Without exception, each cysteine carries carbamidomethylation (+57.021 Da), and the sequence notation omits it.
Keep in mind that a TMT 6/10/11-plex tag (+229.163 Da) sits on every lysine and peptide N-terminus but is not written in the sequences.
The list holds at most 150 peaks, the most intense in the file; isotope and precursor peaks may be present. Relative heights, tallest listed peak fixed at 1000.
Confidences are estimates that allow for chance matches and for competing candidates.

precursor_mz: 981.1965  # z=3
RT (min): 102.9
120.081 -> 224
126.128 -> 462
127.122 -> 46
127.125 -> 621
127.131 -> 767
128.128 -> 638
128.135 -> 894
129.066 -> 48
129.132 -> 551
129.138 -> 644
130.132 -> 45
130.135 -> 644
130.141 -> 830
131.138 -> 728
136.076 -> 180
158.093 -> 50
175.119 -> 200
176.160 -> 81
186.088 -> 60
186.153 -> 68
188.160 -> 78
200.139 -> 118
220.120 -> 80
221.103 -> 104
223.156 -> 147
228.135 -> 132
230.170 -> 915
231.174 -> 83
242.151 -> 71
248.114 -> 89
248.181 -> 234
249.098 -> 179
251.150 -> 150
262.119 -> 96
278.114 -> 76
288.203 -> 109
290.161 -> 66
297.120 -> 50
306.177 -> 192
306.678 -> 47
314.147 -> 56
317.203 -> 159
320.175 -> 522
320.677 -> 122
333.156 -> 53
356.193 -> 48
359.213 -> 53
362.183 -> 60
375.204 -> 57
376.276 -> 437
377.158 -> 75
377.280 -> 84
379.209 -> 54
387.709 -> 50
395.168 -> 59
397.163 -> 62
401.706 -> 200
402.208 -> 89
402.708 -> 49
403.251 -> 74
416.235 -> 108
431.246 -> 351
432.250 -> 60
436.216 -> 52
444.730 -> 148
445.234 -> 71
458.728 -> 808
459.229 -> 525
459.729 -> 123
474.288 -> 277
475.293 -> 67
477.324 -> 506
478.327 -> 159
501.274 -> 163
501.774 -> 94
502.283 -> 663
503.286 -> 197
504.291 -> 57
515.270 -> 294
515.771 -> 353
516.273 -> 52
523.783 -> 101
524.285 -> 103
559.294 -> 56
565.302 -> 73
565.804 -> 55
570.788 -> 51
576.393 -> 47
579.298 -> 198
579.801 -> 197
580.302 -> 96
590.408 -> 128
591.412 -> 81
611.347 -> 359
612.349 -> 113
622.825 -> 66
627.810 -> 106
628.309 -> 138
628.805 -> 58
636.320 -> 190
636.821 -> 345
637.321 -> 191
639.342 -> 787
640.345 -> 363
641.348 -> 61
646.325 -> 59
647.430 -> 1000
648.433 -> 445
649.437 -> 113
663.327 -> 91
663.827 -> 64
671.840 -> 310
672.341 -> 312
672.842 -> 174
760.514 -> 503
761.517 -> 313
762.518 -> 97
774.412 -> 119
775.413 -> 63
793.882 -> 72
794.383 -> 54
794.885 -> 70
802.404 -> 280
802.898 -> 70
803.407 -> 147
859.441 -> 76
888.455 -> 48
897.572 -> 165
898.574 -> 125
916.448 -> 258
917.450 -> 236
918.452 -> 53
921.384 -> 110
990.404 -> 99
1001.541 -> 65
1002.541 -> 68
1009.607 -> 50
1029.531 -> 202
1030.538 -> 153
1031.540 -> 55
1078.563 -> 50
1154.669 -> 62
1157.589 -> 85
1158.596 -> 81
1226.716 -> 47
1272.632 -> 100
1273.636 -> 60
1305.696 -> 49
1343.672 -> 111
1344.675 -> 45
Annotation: 376.28 (y1+ +K), 477.32 (y2+ +T), 590.41 (y3+ +L), 647.43 (y4+ +G), 760.51 (y5+ +L), 897.57 (y6+ +H), 1154.67 (y8+ +EQ), 317.20 (b1+ +S), 431.25 (b2+ +N), 502.28 (b3+ +A), 639.34 (b4+ +H), 320.18 (b4++), 802.40 (b5+ +Y), 401.71 (b5++), 916.45 (b6+ +N), 458.73 (b6++), 1029.53 (b7+ +L), 515.27 (b7++), 1157.59 (b8+ +Q), 579.30 (b8++), 636.32 (b9++ +N), 671.84 (b10++ +A), 570.79 (b8-NH3++), 627.81 (b9-NH3++), 663.33 (b10-NH3++), 793.88 (b12-NH3++), 403.25 (a2+), 474.29 (a3+), 611.35 (a4+), 774.41 (a5+), 888.46 (a6+), 1001.54 (a7+), 158.09 (internal-NA-CO), 186.09 (internal-NA), 200.14 (internal-NL-CO), 223.16 (internal-HL-CO), 228.14 (internal-NL), 242.15 (internal-LQ), 251.15 (internal-HL), 262.12 (internal-FN), 278.11 (internal-YN), 314.15 (internal-QNA), 333.16 (internal-NAF), 356.19 (internal-NLQ), 375.20 (internal-FNL), 377.16 (internal-EQH-H2O), 379.21 (internal-QHL), 395.17 (internal-EQH), 120.08 (imm. F), 136.08 (imm. Y), 230.17 (whole tag), 126.13 (reporter), 127.12 (reporter), 127.13 (reporter), 127.13 (reporter), 128.13 (reporter), 128.14 (reporter), 129.13 (reporter), 129.14 (reporter), 130.13 (reporter), 130.14 (reporter), 130.14 (reporter), 131.14 (reporter), 231.17 (whole tag 13C), 320.68 (b4++ 13C), 377.28 (y1+ 13C), 402.21 (b5++ 13C), 402.71 (b5++ 13C2), 432.25 (b2+ 13C), 459.23 (b6++ 13C), 459.73 (b6++ 13C2), 475.29 (a3+ 13C), 478.33 (y2+ 13C), 503.29 (b3+ 13C), 504.29 (b3+ 13C2), 515.77 (b7++ 13C), 516.27 (b7++ 13C2), 579.80 (b8++ 13C), 580.30 (b8++ 13C2), 591.41 (y3+ 13C), 612.35 (a4+ 13C), 628.31 (b9-NH3++ 13C), 628.81 (b9-NH3++ 13C2), 640.35 (b4+ 13C), 641.35 (b4+ 13C2), 648.43 (y4+ 13C), 649.44 (y4+ 13C2), 663.83 (b10-NH3++ 13C), 672.34 (b10++ 13C), 672.84 (b10++ 13C2), 761.52 (y5+ 13C), 762.52 (y5+ 13C2), 775.41 (a5+ 13C), 794.38 (b12-NH3++ 13C), 794.89 (b12-NH3++ 13C2), 803.41 (b5+ 13C), 898.57 (y6+ 13C), 917.45 (b6+ 13C), 918.45 (b6+ 13C2), 1002.54 (a7+ 13C), 1030.54 (b7+ 13C), 1031.54 (b7+ 13C2), 1158.60 (b8+ 13C)
First choice: SNAHYNLQNAFNLAEQHLGLTK
Probability: 0.99
Modifications: only the fixed ones
Chemical formula: C125[13C]8H207N35[15N]2O38
Monoisotopic mass: 2940.5612 Da
Backbone bonds with an ion: 17 of 21
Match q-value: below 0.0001
Protein's organism: Mus musculus
Observed mass: 2940.568 Da

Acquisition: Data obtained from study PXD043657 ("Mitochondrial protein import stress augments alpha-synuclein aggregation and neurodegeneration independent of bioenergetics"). Sample organism: Mus musculus. Experimental condition: material: spinal cord, Triton X-100 insoluble fraction; extract: 0.5% Triton X-100 insoluble fraction. Cleaved with trypsin. MS/MS acquired on Orbitrap Fusion Lumos.